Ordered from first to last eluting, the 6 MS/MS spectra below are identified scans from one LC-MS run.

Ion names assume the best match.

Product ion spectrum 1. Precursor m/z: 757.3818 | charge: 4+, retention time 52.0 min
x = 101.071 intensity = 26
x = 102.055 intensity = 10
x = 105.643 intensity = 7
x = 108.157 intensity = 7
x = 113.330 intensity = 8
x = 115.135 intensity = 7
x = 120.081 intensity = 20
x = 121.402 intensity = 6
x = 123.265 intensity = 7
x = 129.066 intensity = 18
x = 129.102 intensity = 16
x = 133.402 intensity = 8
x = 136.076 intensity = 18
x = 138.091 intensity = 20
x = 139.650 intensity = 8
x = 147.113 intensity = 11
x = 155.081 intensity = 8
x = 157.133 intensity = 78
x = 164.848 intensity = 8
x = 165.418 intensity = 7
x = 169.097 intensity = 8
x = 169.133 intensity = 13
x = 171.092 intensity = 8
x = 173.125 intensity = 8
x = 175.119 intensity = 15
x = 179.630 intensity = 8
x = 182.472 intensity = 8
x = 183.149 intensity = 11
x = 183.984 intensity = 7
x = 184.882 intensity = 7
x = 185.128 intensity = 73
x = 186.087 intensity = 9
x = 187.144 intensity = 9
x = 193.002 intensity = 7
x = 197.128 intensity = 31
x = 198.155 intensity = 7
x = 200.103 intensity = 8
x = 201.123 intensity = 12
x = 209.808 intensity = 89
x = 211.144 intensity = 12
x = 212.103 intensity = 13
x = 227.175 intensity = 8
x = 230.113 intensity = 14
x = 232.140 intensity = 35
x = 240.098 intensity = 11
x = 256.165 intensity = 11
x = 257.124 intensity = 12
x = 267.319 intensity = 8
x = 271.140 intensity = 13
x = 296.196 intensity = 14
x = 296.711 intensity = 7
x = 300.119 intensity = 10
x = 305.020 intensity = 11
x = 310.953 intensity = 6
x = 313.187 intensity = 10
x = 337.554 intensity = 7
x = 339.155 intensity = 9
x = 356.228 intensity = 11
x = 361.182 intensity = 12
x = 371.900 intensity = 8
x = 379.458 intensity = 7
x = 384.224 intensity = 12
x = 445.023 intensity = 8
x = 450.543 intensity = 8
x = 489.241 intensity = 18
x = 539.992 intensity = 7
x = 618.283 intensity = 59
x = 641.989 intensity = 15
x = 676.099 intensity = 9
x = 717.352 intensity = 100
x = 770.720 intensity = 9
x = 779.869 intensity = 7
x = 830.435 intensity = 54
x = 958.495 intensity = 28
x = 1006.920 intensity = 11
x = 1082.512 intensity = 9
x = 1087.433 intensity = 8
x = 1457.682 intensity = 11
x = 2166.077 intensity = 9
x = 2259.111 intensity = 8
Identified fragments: 175.119 (y1+) | 232.140 (y2+) | 361.182 (y3+) | 489.241 (y4+) | 618.283 (y5+) | 717.352 (y6+) | 830.435 (y7+) | 958.495 (y8+) | 185.128 (b2+) | 256.165 (b3+) | 313.187 (b4+) | 384.224 (b5+) | 157.133 (a2+) | 356.228 (a5+) | 186.087 (GAG internal) | 200.103 (AGA internal) | 257.124 (AGAG internal) | 101.071 (imm(Q)) | 102.055 (imm(E))
Sequences that fit:
1) ALAGAGADIIGTSHTSSLSETQQLVEQEGR, 0.90
Share of listed intensity explained: 46%

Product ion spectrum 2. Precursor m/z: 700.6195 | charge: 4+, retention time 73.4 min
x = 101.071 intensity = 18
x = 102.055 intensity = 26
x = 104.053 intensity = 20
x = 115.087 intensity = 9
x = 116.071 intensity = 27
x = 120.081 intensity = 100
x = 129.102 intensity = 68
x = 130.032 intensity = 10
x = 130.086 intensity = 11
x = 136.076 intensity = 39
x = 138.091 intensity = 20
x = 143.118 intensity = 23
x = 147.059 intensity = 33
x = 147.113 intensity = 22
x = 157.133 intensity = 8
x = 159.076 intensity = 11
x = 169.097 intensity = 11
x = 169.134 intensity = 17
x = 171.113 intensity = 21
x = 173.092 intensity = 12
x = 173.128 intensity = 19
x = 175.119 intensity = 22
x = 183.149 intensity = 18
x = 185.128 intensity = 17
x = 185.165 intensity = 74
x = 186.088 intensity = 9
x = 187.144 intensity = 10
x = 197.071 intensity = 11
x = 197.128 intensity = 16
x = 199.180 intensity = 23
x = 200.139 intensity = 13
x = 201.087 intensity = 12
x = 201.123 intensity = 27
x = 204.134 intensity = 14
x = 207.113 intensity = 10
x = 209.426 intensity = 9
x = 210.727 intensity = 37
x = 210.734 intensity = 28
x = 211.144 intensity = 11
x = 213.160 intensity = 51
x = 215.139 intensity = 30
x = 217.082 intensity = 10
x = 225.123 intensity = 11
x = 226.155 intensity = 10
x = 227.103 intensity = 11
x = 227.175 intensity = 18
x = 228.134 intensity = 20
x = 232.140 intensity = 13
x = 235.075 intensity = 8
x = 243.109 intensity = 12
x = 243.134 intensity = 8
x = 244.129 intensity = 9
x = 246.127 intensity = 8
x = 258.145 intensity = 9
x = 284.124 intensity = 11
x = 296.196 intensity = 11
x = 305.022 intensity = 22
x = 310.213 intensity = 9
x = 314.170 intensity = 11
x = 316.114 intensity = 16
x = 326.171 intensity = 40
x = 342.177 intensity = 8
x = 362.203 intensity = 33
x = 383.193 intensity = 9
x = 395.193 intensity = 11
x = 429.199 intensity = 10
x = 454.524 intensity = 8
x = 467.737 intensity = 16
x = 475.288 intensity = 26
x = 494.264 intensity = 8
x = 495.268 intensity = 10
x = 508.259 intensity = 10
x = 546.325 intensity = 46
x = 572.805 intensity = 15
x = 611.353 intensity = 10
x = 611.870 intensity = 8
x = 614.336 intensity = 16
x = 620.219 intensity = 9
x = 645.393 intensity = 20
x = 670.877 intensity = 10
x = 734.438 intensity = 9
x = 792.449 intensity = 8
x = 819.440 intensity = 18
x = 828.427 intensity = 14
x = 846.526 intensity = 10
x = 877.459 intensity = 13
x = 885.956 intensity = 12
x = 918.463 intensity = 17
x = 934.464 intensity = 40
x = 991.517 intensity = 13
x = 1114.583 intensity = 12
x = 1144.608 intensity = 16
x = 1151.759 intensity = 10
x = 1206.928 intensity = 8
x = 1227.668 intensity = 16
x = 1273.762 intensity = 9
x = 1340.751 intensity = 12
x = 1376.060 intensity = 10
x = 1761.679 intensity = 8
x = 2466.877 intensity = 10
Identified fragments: 147.113 (y1+) | 204.134 (y2+) | 362.203 (y4+) | 475.288 (y5+) | 546.325 (y6+) | 645.393 (y7+) | 819.440 (y8+) | 934.464 (y9+) | 467.737 (y9++) | 1144.608 (y11+) | 572.805 (y11++) | 213.160 (b2+) | 918.463 (b8+) | 508.259 (b9++) | 1114.583 (b10+) | 1227.668 (b11+) | 614.336 (b11++) | 1340.751 (b12+) | 670.877 (b12++) | 828.427 (b15++) | 129.102 (y1-H2O+) | 130.086 (y1-NH3+) | 173.092 (y4-NH3++) | 185.165 (a2+) | 310.213 (PVL internal) | 314.170 (IAE internal) | 316.114 (AED internal) | 326.171 (DPL internal) | 429.199 (IAED internal) | 102.055 (imm(E)) | 104.053 (imm(M))
Sequences that fit:
1) VISEETKMPVLIAEDPLDC[+71.0371]VAIGTGK, 0.90

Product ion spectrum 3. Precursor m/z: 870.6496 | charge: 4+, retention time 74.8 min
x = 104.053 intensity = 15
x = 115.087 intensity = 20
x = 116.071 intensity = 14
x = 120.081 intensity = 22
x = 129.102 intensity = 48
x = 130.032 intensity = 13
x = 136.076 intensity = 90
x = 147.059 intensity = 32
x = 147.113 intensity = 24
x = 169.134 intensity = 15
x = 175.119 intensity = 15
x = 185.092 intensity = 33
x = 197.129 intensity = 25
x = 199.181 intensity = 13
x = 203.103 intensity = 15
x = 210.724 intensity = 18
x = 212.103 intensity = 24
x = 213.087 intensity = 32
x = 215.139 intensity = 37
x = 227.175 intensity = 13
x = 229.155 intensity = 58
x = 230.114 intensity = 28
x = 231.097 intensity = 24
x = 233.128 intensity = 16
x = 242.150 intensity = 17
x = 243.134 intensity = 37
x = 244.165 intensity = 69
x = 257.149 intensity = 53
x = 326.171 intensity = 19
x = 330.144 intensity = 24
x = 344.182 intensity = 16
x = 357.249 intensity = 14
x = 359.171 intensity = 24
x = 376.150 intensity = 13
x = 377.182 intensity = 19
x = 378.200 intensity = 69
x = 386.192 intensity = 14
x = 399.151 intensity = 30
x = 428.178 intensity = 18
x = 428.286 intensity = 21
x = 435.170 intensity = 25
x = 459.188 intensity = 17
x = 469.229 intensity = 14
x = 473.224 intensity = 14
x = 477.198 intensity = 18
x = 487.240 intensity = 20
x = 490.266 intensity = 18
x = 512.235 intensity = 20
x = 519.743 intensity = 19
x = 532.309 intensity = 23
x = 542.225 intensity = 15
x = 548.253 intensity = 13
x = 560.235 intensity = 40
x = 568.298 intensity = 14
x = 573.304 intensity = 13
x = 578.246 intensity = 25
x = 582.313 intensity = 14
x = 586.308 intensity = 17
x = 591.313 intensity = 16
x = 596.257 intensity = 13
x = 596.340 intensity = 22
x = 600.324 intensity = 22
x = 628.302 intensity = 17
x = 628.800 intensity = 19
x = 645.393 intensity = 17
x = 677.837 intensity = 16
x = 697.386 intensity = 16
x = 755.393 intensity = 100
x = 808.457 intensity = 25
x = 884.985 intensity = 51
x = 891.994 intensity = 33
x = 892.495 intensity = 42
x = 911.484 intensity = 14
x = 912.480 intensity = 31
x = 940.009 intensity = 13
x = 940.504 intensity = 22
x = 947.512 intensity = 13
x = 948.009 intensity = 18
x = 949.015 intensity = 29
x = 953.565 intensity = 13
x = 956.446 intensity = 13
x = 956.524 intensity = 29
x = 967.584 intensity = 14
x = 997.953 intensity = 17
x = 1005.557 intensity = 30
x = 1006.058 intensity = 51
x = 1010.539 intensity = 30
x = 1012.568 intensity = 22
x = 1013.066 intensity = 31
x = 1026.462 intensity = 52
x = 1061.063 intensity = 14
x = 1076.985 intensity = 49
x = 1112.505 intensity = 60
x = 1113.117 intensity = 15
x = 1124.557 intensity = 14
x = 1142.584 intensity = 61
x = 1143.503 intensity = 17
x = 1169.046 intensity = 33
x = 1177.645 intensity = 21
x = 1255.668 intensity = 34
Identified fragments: 147.113 (y1+) | 244.165 (y2+) | 357.249 (y3+) | 755.393 (y7+) | 378.200 (y7++) | 911.484 (y9+) | 997.953 (y17++) | 1026.462 (y18++) | 1076.985 (y19++) | 1112.505 (y20++) | 1169.046 (y21++) | 231.097 (b2+) | 596.257 (b5+) | 1143.503 (b9+) | 129.102 (y1-H2O+) | 213.087 (b2-H2O+) | 376.150 (b3-H2O+) | 477.198 (b4-H2O+) | 578.246 (b5-H2O+) | 203.103 (a2+) | 212.103 (ATG-H2O internal) | 230.114 (ATG internal) | 326.171 (DLP internal) | 399.151 (PGED internal) | 435.170 (PYC[+71.0371] internal) | 512.235 (PGEDL internal) | 548.253 (PYC[+71.0371]I internal) | 104.053 (imm(M)) | 136.076 (imm(Y))
Sequences that fit:
1) ETYTTPYC[+71.0371]IIATGYYDHPNYMGVPGEDLPK, 0.90

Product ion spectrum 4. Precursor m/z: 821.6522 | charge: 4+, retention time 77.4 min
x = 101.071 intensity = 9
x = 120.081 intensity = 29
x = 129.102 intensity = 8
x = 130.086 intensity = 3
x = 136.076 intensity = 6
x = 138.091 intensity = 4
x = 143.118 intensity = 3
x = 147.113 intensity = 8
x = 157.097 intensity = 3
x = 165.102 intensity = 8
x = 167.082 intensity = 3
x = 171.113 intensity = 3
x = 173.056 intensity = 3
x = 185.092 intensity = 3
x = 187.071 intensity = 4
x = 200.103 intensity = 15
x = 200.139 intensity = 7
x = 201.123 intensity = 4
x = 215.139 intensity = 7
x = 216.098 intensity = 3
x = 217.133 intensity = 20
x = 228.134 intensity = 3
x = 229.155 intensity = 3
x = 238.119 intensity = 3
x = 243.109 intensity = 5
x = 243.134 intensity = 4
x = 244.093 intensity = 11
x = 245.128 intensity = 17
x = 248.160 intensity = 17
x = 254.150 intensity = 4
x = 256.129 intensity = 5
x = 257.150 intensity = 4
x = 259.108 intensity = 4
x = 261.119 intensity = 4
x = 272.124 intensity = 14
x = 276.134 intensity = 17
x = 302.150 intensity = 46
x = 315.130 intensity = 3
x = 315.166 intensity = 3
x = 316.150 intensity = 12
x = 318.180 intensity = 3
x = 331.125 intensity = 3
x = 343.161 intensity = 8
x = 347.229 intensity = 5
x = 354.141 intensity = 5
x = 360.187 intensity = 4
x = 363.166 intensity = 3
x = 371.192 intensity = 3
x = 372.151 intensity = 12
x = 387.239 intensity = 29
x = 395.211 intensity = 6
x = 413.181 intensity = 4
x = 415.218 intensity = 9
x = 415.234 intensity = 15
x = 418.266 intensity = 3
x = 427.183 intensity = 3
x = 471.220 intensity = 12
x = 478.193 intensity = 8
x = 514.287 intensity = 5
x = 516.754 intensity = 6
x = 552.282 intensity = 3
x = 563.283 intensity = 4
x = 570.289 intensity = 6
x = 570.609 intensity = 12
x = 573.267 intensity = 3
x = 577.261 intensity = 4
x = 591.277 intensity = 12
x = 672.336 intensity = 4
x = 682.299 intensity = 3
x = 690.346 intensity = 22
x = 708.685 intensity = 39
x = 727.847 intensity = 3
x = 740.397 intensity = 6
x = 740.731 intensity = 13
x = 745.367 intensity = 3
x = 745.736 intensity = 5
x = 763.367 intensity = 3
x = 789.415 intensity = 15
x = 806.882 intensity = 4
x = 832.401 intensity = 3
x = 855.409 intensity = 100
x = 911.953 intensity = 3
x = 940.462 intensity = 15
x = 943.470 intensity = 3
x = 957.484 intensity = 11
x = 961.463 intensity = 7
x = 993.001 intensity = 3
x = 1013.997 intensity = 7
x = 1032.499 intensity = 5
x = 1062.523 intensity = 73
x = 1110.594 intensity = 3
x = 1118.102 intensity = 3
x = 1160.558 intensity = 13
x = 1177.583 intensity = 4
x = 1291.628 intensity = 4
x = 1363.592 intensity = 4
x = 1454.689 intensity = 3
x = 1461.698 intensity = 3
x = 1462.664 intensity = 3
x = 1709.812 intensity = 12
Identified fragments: 147.113 (y1+) | 248.160 (y2+) | 347.229 (y3+) | 418.266 (y4+) | 943.470 (y8+) | 1177.583 (y10+) | 1291.628 (y12+) | 1454.689 (y13+) | 727.847 (y13++) | 763.367 (y14++) | 806.882 (y15++) | 1709.812 (y16+) | 855.409 (y16++) | 570.609 (y16+++) | 911.953 (y17++) | 940.462 (y18++) | 1013.997 (y19++) | 1062.523 (y20++) | 708.685 (y20+++) | 832.401 (y24+++) | 276.134 (b2+) | 363.166 (b3+) | 478.193 (b4+) | 591.277 (b5+) | 690.346 (b6+) | 789.415 (b7+) | 961.463 (b9+) | 1032.499 (b10+) | 1160.558 (b11+) | 1461.698 (b14+) | 129.102 (y1-H2O+) | 130.086 (y1-NH3+) | 201.123 (y4-NH3++) | 259.108 (b2-NH3+) | 573.267 (b5-H2O+) | 672.336 (b6-H2O+) | 563.283 (a5+) | 143.118 (GI-CO internal) | 157.097 (VG internal) | 167.082 (PS-H2O internal) | 171.113 (GI internal) | 173.056 (GD internal) | 185.092 (PS internal) | 187.071 (DA internal) | 200.103 (AQ internal) | 216.098 (QS internal) | 217.133 (PF-CO internal) | 238.119 (PSA-H2O internal) | 244.093 (GDA internal) | 245.128 (PF internal) | 256.129 (PSA internal) | 272.124 (VGD internal) | 302.150 (PFG internal) | 315.130 (DAQ internal) | 316.150 (SDI internal) | 318.180 (FGI internal) | 331.125 (QSD internal) | 343.161 (VGDA internal) | 371.192 (VVGD internal) | 372.151 (GDAQ internal) | 415.218 (SDIV internal) | 415.234 (PFGI internal) | 101.071 (imm(Q)) | 120.081 (imm(F)) | 136.076 (imm(Y))
Sequences that fit:
1) FQSDIVVGDAQPFGIPSAYGGPHC[+71.0371]GFFAVTK, 0.90

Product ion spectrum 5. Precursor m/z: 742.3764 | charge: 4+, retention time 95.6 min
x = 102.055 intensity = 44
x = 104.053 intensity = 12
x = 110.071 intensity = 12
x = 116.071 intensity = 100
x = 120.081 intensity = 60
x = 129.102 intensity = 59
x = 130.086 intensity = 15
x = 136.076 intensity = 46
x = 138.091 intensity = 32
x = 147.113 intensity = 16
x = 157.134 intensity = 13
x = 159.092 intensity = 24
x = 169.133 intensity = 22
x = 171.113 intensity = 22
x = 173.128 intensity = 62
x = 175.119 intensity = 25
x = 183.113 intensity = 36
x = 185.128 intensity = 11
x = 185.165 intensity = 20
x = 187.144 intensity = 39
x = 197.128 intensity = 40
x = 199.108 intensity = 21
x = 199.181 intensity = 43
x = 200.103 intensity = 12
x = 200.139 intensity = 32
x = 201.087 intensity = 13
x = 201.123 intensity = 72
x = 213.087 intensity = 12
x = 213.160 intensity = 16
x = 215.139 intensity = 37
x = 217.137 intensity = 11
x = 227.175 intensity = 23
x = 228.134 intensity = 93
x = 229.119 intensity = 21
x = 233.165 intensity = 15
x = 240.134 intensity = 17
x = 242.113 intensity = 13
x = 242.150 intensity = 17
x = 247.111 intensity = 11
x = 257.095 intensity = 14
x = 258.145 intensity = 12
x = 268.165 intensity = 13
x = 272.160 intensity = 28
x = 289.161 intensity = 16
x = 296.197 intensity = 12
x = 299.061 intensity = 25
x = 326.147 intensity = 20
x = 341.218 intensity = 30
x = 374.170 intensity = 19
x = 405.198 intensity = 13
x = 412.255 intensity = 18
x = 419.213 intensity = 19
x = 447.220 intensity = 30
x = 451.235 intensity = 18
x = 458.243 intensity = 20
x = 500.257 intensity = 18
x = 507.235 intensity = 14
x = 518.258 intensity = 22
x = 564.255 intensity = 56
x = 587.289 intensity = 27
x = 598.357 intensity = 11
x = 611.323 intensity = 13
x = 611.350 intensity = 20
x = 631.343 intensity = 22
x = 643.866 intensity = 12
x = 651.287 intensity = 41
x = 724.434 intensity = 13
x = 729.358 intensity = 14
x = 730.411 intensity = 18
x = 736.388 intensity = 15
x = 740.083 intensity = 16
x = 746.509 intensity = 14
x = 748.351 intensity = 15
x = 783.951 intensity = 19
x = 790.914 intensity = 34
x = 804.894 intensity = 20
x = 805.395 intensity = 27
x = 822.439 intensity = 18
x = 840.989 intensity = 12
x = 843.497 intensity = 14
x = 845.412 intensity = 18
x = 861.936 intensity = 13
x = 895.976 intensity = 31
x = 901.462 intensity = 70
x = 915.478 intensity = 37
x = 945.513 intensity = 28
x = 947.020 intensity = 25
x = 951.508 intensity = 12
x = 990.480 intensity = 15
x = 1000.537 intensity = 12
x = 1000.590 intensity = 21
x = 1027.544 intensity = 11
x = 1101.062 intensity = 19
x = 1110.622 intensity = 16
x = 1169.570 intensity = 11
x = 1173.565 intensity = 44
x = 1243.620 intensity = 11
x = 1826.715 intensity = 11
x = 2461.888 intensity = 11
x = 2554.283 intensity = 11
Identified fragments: 175.119 (y1+) | 507.235 (y4+) | 564.255 (y5+) | 651.287 (y6+) | 326.147 (y6++) | 748.351 (y13++) | 804.894 (y14++) | 990.480 (y17++) | 915.478 (b16++) | 500.257 (y5-CH4SO+) | 587.289 (y6-CH4SO+) | 213.087 (b2-CH4SO+) | 102.055 (a1+) | 104.053 (imm(M)) | 120.081 (imm(F)) | 805.395 (y14++ isotope)
Sequences that fit:
1) EM(ox)LQLVGLSEELLDRSPFELSGGQM(ox)R, 0.90
Share of listed intensity explained: 18%

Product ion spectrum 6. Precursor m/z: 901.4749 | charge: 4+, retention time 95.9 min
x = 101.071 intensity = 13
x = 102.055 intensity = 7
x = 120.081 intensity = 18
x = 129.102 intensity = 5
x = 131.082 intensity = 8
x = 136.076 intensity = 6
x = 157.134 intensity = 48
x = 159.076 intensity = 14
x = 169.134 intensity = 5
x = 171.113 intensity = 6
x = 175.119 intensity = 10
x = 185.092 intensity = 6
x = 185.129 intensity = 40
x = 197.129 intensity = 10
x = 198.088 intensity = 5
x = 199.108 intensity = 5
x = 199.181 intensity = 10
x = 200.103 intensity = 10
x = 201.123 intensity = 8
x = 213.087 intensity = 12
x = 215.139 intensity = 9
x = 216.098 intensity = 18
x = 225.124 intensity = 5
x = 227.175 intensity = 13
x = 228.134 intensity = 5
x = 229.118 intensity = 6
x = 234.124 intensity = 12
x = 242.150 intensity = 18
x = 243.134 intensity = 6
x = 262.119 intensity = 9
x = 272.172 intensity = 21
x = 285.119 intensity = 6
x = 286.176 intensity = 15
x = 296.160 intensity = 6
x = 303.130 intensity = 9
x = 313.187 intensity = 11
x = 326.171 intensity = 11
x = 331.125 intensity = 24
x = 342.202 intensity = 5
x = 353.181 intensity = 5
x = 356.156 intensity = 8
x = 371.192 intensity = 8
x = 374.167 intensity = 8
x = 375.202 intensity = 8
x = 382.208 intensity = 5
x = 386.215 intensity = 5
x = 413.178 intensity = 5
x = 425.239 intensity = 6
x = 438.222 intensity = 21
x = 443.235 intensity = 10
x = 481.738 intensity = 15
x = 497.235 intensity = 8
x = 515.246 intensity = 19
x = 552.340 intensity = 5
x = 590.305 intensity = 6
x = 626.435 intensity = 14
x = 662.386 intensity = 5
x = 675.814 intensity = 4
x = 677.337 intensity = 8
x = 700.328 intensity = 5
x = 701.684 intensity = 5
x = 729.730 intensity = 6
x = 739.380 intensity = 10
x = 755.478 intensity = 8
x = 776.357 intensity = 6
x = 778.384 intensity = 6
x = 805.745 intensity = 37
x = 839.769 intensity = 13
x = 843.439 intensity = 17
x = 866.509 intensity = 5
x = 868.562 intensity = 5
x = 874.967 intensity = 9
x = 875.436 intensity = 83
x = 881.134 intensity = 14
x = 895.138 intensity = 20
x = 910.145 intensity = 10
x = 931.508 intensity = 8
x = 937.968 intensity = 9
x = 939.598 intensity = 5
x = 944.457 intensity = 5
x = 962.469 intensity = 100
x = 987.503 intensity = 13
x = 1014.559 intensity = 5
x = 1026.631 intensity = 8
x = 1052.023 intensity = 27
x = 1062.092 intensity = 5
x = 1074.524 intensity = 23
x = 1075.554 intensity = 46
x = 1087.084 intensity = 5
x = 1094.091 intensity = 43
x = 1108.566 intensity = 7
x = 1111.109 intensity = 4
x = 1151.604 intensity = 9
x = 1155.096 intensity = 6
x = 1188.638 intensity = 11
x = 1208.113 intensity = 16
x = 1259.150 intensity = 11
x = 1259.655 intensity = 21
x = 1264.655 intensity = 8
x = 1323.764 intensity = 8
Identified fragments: 175.119 (y1+) | 272.172 (y2+) | 386.215 (y3+) | 443.235 (y4+) | 590.305 (y5+) | 677.337 (y6+) | 778.384 (y7+) | 875.436 (y8+) | 438.222 (y8++) | 962.469 (y9+) | 481.738 (y9++) | 1075.554 (y10+) | 1188.638 (y11+) | 159.076 (b2+) | 216.098 (b3+) | 303.130 (b4+) | 374.167 (b5+) | 776.357 (b17++) | 937.968 (b20++) | 987.503 (b21++) | 1052.023 (b22++) | 1108.566 (b23++) | 1208.113 (b25++) | 1264.655 (b26++) | 944.457 (y9-H2O+) | 198.088 (b3-H2O+) | 285.119 (b4-H2O+) | 356.156 (b5-H2O+) | 413.178 (b6-H2O+) | 700.328 (b9-H2O+) | 131.082 (a2+) | 157.134 (AL-CO internal) | 171.113 (PT-CO internal) | 185.092 (SP internal) | 185.129 (AL internal) | 197.129 (IT-H2O internal) | 199.108 (PT internal) | 199.181 (IL-CO internal) | 200.103 (QA internal) | 201.123 (SI internal) | 215.139 (IT internal) | 225.124 (EI-H2O internal) | 227.175 (IL internal) | 229.118 (VE internal) | 242.150 (IQ internal) | 243.134 (EI internal) | 286.176 (ITA internal) | 313.187 (IQA internal) | 342.202 (LVE internal) | 353.181 (EIQ-H2O internal) | 371.192 (EIQ internal) | 552.340 (PILVE internal) | 101.071 (imm(Q)) | 102.055 (imm(E)) | 120.081 (imm(F))
Sequences that fit:
1) SAGSAGSSITASMEGTRPILVEIQALISPTSFGNPR, 0.90
Share of listed intensity explained: 63%

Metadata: Organism: Bacillus subtilis subsp. subtilis str. 168. Whole-cell crosslinking mass spectrometry maps protein-protein interactions in Bacillus subtilis. Cells were crosslinked in suspension with the cleavable crosslinker DSSO, lysed, and this dataset covers the cell debris (insoluble) proteome, digested, enriched and fractionated by strong cation exchange and peptide size exclusion chromatography. Interactions were used to validate AlphaFold-Multimer structural models. Proteins were digested with trypsin. MS used: Q Exactive HF.